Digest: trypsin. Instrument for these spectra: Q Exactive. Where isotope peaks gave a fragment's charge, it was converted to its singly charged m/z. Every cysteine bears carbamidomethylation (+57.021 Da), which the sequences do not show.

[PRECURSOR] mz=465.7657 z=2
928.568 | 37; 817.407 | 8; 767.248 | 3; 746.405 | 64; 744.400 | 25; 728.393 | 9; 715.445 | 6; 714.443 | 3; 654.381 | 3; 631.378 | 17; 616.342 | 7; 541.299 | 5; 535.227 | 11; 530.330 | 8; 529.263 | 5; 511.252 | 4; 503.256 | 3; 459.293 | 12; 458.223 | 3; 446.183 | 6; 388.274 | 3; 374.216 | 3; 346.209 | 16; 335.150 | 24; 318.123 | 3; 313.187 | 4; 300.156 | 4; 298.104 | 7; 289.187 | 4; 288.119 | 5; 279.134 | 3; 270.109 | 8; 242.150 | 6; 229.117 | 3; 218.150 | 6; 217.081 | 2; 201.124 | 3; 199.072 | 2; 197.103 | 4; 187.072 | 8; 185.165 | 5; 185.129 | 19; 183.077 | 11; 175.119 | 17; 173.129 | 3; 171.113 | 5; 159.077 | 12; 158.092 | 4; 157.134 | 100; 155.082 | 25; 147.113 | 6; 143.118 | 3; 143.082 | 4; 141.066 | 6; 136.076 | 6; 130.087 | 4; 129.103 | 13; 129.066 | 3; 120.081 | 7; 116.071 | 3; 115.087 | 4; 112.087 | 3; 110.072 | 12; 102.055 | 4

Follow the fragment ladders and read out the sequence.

The precursor ion (m/z 465.7657, charge 2+) has a neutral mass of 929.517 Da.

Series: y; read from: C-terminus; start: water plus a proton (19.018):
y1 147.113: +128.095 = K
y2 218.150: +71.037 = A
y3 289.187: +71.037 = A
y4 346.209: +57.022 = G
y5 459.293: +113.084 = L/I
y6 530.330: +71.037 = A
y7 631.378: +101.048 = T
y8 746.405: +115.027 = D
Remainder from the last y ion to MH+: 184.12 = possibly A + L/I

Beginning at a proton (1.007), read the b ions from the N-terminus:
b2 185.129: +184.122 = possibly A + L/I
b3 300.156: +115.027 = D

What the steps support is [gap 184.122]DTALGAAK; they leave the rest open. I and L are not distinguished.

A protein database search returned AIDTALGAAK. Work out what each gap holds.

184.122: AI, 184.121 by calculation
The peptide's calculated mass is 929.518 Da.

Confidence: 0.99
Annotated peaks: 157.134 = a2+; 746.405 = y8+; 185.129 = b2+; 631.378 = y7+; 346.209 = y4+; 129.103 = y1-H2O+; 459.293 = y5+; 728.393 = y8-H2O+; 530.330 = y6+; 270.109 = int(DTA-H2O); 218.150 = y2+; 242.150 = int(ALG); 147.113 = y1+; 171.113 = int(LG); 288.119 = int(DTA); 115.087 = int(AA-CO); 300.156 = b3+; 289.187 = y3+; 313.187 = int(ALGA); 130.087 = y1-NH3+; 143.082 = int(AA); 229.117 = int(ID); 129.066 = int(GA); 143.118 = int(LG-CO); 201.124 = y2-NH3+; 199.072 = int(DT-H2O); 217.081 = int(DT)